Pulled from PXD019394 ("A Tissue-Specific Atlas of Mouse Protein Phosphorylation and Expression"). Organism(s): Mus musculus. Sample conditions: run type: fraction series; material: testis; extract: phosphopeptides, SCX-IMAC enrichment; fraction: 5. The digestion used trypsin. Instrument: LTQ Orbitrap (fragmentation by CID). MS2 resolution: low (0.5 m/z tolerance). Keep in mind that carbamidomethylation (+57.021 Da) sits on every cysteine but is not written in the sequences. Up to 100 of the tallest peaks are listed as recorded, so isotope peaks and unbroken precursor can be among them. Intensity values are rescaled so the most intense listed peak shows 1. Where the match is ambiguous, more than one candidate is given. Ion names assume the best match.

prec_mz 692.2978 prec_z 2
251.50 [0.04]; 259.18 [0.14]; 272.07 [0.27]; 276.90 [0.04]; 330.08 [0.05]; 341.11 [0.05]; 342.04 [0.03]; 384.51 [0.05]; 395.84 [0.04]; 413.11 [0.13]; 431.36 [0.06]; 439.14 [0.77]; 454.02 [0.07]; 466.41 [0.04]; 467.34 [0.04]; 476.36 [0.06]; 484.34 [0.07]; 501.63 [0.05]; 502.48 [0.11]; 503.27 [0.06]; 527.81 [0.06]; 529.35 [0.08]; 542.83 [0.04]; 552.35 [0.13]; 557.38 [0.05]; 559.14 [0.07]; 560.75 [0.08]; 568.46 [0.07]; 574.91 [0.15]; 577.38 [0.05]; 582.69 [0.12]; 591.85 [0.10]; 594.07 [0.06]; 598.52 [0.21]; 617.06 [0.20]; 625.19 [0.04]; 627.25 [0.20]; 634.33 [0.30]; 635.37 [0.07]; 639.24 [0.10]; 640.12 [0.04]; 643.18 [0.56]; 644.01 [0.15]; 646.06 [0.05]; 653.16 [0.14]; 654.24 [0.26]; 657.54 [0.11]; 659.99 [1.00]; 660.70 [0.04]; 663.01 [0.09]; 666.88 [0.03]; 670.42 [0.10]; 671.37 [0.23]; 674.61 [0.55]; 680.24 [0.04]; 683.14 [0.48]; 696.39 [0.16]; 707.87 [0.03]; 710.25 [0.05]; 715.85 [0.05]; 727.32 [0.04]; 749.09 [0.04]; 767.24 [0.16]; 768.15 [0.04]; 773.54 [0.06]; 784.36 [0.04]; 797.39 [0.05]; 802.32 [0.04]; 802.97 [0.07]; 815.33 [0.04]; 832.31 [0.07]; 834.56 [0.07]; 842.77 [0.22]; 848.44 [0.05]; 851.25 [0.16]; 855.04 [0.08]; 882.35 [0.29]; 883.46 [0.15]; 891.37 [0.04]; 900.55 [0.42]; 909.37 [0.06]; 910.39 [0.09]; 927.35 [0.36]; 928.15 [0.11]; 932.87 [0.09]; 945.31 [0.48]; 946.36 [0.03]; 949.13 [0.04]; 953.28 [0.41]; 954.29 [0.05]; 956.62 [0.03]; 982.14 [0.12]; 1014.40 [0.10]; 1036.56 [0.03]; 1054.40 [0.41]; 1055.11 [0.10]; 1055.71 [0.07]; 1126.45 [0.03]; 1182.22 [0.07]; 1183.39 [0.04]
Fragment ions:
- 272.07: y2 +PR
- 439.14: y3 +S(ph)
- 639.24: y5 +SI
- 767.24: y7 +AG
- 882.35: y8 +D
- 953.28: y9 +A
- 1054.40: y10 +T
- 591.85: y12²⁺ +GA
- 330.08: b4
- 617.06: b7 +TAD
- 832.31: b10 +AGS
- 945.31: b11 +I
- 341.11: y3-H3PO4
- 784.36: y8-H3PO4
- 582.69: y12-H2O²⁺
- 413.11: b5-H2O
- 927.35: b11-H2O
- 1014.40: b12-H3PO4
- 643.18: p-H3PO4²⁺
- 683.14: p-H2O²⁺
- 640.12: y5 13C
- 768.15: y7 13C
- 883.46: y8 13C
- 946.36: b11 13C
- 954.29: y9 13C
Best hit: NSGATADAGSIS(ph)PR (99%)
Formula: C51H87N18O25P | Precursor mass error: -1.2 ppm | Share of listed intensity explained: 41% | Bonds covered: 9 of 13 | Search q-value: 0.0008 | Species: Mus musculus | Observed mass: 1382.581 Da | Stretches of unproven order: N1-S2, G3-A4, A8-G9, P13-R14